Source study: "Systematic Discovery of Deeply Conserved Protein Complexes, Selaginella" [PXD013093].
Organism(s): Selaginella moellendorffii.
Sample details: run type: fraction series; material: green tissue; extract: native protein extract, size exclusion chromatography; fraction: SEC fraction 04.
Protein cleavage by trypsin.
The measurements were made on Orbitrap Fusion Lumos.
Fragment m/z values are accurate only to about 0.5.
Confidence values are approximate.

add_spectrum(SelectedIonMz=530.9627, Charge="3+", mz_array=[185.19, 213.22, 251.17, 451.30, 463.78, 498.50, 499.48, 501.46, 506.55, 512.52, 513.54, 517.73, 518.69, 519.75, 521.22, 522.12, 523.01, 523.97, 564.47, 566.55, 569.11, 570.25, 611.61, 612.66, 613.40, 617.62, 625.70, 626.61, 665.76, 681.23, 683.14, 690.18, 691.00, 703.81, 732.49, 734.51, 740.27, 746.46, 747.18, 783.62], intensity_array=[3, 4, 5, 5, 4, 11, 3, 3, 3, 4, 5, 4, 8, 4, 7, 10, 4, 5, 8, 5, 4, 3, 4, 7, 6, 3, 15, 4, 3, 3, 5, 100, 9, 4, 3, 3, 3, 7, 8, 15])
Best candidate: VLELDKLDVDLYR (confident)
Modifications: none | Molecular formula: C72H119N17O23 | Monoisotopic mass: 1589.8665 Da | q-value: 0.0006 | Measured neutral mass: 1589.866 Da | Stretches of unproven order: L4-D8, L11-R13
Labelled peaks:
ion	m/z
a2	185.19
b2	213.22
y3	451.30
b8(2+)	463.78
b9(2+)	513.54
y10(2+)	625.70
y11(2+)	690.18
y12(2+)	746.46